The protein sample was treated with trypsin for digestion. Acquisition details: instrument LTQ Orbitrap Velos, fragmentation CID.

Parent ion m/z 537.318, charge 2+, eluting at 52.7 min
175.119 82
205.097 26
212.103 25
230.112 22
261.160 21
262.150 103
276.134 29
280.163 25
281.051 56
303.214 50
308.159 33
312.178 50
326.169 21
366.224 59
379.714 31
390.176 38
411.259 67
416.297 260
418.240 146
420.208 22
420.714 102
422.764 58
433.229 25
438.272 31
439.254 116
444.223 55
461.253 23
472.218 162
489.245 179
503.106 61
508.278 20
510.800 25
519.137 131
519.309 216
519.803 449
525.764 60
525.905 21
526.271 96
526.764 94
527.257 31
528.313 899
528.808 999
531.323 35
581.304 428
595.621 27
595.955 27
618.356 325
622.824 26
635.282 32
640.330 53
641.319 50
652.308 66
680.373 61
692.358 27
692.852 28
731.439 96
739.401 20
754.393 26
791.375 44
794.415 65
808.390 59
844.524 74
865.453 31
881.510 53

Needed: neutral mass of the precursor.
1072.621 Da, found by subtracting 1.00728 from the m/z and multiplying the difference by 2.

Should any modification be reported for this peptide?
None.

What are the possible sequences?
QTLLSDIKR
Certainty: 0.99

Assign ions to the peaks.
- p-NH3++, 528.81
- p-H2O++, 528.31
- y5, 618.36
- y3, 416.30
- b4-NH3, 439.25
- y6, 731.44
- y1, 175.12
- y7, 844.52
- y6++, 366.22
- y7++, 422.76
- b8-H2O, 881.51
- b6-H2O, 640.33
- y2, 303.21
- b6-NH3, 641.32
- y4, 531.32
- b4-H2O, 438.27
- b7-NH3, 754.39
- b2-H2O, 212.10
- b2, 230.11
- b3-NH3, 326.17

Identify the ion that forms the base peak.
At m/z 528.808: p-NH3++, corresponding to the whole peptide after loss of ammonia.

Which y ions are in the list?
y1, y2, y3, y4, y5, y6 and y7.